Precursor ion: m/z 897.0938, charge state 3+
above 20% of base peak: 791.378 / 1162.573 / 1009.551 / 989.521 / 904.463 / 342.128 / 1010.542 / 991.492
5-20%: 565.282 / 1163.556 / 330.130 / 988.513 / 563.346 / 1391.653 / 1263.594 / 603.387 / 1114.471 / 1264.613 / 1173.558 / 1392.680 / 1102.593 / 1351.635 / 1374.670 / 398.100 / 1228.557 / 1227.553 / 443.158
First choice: IKNLEM[Oxidation]GC[Methylthio]YLAQTGNSLPEWGFR
Match probability: 90%
Elemental formula: C118H181N31O35S3; Theoretical neutral mass: 2688.2498 Da; Error: +3.6 ppm; Explained intensity: 54%; From protein: Dolichyl-phosphate-mannose--protein mannosyltransferase 2 (PMT2, P31382); Stretches of unproven order: I1-Y9, G14-N15, P18-E19, W20-R23
Matched peaks:
m/z 565.282: y4
m/z 791.378: y6 +PE
m/z 904.463: y7 +L
m/z 991.492: y8 +S
m/z 1162.573: y10 +GN
m/z 1263.594: y11 +T
m/z 1391.653: y12 +Q
m/z 1114.471: b9
m/z 1227.553: b10 +L
m/z 1374.670: y12-NH3
m/z 1163.556: b10-CH4SO
m/z 1228.557: b10 isotope

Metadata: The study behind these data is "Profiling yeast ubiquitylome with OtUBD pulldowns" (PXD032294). Organism: Saccharomyces cerevisiae. Conditions of this sample: material: whole cell lysate, affinity pulldown eluate; medium: YPD; time: mid-exponential phase. Digested with trypsin. Instrument = Q Exactive.